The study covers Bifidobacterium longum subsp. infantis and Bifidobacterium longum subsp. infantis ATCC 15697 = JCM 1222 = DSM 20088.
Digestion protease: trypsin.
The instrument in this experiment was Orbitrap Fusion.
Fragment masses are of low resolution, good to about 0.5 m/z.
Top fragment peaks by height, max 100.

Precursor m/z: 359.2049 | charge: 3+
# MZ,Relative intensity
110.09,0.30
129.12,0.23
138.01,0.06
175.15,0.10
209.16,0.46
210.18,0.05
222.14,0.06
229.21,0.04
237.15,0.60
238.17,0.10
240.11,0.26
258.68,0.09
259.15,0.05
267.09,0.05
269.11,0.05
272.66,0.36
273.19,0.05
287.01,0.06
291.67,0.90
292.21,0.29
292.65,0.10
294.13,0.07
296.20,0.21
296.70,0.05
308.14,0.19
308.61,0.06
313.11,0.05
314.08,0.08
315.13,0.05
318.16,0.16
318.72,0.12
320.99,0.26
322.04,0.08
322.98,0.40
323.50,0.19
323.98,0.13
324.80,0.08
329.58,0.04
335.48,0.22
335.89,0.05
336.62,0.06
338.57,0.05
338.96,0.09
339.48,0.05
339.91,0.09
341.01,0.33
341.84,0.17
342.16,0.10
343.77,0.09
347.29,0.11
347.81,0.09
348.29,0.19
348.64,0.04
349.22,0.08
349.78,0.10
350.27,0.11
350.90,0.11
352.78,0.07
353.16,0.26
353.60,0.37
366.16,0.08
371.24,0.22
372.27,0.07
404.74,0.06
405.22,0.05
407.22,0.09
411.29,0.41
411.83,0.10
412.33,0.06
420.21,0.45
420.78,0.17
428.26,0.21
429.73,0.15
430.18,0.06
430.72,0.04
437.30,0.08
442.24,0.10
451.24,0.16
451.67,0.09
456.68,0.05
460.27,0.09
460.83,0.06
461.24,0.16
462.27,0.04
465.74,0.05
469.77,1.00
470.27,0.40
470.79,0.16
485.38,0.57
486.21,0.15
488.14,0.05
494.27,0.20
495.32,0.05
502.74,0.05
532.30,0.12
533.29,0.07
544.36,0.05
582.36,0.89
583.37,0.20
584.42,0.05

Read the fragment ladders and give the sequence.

The precursor's neutral mass is 1074.593 Da, given m/z 359.2049 and charge 3+.

We read the y series from the C-terminus, starting from water plus a proton (19.018):
y1 175.15: +156.13 = R
y3 371.24: +196.09 = possibly P + V (order not shown)
y4 428.26: +57.02 = G
y5 485.38: +57.12 = G
y6 582.36: +96.98 = P
Subtracting the last y ion from MH+: 493.24 = a gap, not read here

b ions in order from the N-terminus, measured from a proton (1.007):
b2 237.15: +236.14 = possibly H + V (order not shown)
b3 366.16: +129.01 = E
b4 494.27: +128.11 = K/Q

Reading, N- to C-terminus: [gap 236.14]E(K/Q)PGG[gap 196.09]R (unresolved stretches are given as masses).

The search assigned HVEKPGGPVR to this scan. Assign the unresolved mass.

236.14: HV, 236.127 by calculation
196.09: PV, 196.121 by calculation
Its calculated mass is 1074.593 Da, and the precursor gives 1074.593.

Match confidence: 99%
Fragment ions:
110.09: immonium H
175.15: y1
209.16: a2
237.15: b2
291.67: y6²⁺
296.20: b5²⁺
366.16: b3
371.24: y3
372.27: y3 iso1
411.29: y4-NH3 or y8-H2O²⁺
420.21: y8²⁺
428.26: y4
451.24: b9²⁺
469.77: y9²⁺
485.38: y5
486.21: y5 iso1
494.27: b4
495.32: b4 iso1
582.36: y6
583.37: y6 iso1